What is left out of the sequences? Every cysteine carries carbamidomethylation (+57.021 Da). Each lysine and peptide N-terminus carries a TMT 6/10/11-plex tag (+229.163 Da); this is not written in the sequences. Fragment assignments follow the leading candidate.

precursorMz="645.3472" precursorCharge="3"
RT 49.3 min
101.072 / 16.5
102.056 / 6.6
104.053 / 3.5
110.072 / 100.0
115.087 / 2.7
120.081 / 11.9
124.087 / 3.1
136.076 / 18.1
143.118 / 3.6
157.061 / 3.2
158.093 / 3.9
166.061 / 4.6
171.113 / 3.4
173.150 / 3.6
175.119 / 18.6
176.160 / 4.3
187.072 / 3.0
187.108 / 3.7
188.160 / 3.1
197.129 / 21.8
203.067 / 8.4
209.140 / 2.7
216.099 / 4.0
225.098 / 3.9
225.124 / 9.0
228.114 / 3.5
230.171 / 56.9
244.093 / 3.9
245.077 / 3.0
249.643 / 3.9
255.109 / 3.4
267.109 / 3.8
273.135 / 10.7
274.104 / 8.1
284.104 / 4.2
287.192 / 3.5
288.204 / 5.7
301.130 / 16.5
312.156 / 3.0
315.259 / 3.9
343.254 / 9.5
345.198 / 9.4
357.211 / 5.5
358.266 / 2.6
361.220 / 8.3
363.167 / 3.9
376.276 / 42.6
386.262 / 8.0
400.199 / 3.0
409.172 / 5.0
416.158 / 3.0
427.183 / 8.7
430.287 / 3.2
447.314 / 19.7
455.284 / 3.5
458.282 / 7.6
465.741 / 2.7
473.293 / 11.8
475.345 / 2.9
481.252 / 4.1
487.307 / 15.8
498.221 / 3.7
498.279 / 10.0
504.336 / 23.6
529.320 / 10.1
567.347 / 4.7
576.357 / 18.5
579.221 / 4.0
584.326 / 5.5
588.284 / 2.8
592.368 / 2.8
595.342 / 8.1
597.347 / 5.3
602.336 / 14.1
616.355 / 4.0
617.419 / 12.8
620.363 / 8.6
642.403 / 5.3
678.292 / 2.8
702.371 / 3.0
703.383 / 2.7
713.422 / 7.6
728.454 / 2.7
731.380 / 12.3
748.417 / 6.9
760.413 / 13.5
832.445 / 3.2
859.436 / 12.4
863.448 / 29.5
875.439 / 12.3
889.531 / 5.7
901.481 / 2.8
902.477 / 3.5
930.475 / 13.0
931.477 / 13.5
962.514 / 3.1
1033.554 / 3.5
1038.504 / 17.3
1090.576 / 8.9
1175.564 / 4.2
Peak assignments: y1 +K 376.276, y2 +A 447.314, y3 +E 576.357, y4 +H 713.422, y4^2 357.211, y6 +GM 901.481, y11^2 731.380, b1 +G 287.192, b2 +V 386.262, b3 +S 473.293, b4 +F 620.363, b5 +Q 748.417, b6 +D 863.448, b7 +V 962.514, b8 +A 1033.554, b9 +G 1090.576, y2-NH3 430.287, b3-H2O 455.284, a2 358.266, a4 592.368, int(SFQ) 363.167, imm Q 101.072, imm E 102.056, imm M 104.053, imm H 110.072, imm F 120.081, whole tag 230.171
Suggested sequence: GVSFQDVAGMHEAK
How sure: 0.99
Modified residues: only the fixed ones
Calculated monoisotopic mass: 1933.0133 Da
Bonds covered: 13 of 13
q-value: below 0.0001
Neutral mass: 1933.020 Da

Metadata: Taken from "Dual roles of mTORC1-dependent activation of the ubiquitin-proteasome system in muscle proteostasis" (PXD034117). The analysed material came from Mus musculus. The sample: material: skeletal muscle. Digestion was done with trypsin. Acquisition was done on Q Exactive HF.